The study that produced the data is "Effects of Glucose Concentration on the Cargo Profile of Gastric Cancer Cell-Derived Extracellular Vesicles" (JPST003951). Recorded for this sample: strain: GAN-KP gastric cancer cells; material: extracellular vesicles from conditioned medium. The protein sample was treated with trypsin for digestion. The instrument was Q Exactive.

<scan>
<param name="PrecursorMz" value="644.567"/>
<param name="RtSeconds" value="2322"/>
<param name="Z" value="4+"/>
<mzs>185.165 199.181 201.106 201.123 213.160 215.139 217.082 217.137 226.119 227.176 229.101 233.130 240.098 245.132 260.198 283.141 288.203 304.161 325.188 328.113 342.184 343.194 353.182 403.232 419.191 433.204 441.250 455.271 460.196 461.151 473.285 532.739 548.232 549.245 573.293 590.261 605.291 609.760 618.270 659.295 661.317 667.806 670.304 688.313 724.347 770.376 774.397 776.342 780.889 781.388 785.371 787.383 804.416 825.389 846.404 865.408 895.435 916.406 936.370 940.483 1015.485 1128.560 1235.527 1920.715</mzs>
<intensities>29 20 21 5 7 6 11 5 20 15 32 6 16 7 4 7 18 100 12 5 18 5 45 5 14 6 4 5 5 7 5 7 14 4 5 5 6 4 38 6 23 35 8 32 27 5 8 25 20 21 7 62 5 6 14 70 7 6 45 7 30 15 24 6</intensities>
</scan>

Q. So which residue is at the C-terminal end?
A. That is arginine (R).

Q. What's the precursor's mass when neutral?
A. 2574.239 Da, calculated as (m/z − 1.00728) × 4.

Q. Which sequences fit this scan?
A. VKDTEDVPMILVGNKC[Carbamidomethyl]DLEDER (confidence 99%)

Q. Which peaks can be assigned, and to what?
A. 304.16 y2, 419.19 y3, 548.23 y4, 661.32 y5, 776.34 y6, 936.37 y7, 532.74 y8^2+, 1235.53 y10, 618.27 y10^2+, 667.81 y11^2+, 724.35 y12^2+, 780.89 y13^2+, 846.40 y14^2+, 343.19 b3, 573.29 b5, 688.31 b6, 787.38 b7, 1015.49 b9, 1128.56 b10, 609.76 y10-NH3^2+, 659.30 y11-NH3^2+, 325.19 b3-H2O, 670.30 b6-H2O, 185.17 int(LV-CO), 199.18 int(IL-CO), 201.11 int(PM-CO), 213.16 int(LV), 217.08 int(DT), 217.14 int(MI-CO), 227.18 int(IL), 229.10 int(PM), 245.13 int(MI), 342.18 int(PMI), 441.25 int(VPMI), 455.27 int(PMIL), 460.20 int(GNKC[Carbamidomethyl]), 461.15 int(DTED), 781.39 y13^2+ isotope

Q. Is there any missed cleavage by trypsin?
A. 2 left uncut: after K2 and K15.

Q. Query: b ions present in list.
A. b3, b5, b6, b7, b9 and b10.